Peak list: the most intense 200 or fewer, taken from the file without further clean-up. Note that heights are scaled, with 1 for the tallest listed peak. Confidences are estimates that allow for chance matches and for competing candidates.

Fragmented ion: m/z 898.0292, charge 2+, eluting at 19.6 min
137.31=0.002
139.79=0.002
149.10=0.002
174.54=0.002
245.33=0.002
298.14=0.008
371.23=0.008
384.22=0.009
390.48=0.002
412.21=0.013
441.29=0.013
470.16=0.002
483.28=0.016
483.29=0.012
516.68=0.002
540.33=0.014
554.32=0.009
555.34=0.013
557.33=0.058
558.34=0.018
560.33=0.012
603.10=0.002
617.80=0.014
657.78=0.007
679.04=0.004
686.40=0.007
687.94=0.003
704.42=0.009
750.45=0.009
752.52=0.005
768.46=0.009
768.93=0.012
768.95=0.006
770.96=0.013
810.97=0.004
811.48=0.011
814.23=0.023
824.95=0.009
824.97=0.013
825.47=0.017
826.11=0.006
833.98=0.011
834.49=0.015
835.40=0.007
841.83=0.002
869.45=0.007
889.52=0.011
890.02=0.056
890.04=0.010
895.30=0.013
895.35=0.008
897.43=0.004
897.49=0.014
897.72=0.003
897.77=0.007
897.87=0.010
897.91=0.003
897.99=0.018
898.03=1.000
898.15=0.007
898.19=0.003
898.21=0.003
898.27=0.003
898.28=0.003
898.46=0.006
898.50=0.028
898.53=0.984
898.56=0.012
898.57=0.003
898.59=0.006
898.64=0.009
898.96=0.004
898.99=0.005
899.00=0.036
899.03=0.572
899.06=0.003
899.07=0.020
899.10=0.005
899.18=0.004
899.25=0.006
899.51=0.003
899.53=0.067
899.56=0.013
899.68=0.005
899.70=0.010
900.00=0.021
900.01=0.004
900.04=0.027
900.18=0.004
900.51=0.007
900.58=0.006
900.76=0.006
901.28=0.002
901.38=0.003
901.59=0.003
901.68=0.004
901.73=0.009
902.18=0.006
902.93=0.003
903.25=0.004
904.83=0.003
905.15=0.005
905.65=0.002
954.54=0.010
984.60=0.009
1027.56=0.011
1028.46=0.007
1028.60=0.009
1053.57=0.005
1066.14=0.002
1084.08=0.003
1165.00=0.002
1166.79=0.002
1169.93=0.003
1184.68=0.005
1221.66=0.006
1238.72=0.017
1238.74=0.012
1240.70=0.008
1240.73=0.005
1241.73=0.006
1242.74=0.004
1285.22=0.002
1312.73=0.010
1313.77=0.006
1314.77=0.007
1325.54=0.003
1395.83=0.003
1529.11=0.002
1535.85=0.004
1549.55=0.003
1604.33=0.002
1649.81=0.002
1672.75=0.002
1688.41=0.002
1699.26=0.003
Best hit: (ac)-AAAKVALTKRADPAELK (confidence 90%)
Modifications: acetylation on the N-terminus
Molecular formula: C79H139N23O24
Monoisotopic mass: 1794.0363 Da
Bond coverage: 7 of 16
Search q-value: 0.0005
Protein: Electrogenic aspartate/glutamate antiporter SLC25A13, mitochondrial (Slc25a13, Q9QXX4)
Location: 2-18
Labelled peaks: [(557.33, "y5+"), (1241.73, "y11+"), (1312.73, "y12+"), (384.22, "b4+"), (483.29, "b5+"), (554.32, "b6+"), (768.46, "b8+"), (1238.72, "b12+"), (1535.85, "b15+"), (824.97, "b16++"), (371.23, "y3-H2O+"), (750.45, "b8-H2O+"), (889.52, "parent-NH3++"), (898.03, "parent++"), (558.34, "y5+ 13C"), (825.47, "b16++ 13C"), (1242.74, "y11+ 13C")]

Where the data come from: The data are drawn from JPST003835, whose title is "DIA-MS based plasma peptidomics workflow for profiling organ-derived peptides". The sample material stems from Mus musculus. Conditions of this sample: material: liver; extract: endogenous peptide extract. Protease digestion: not performed. The instrument was timsTOF HT.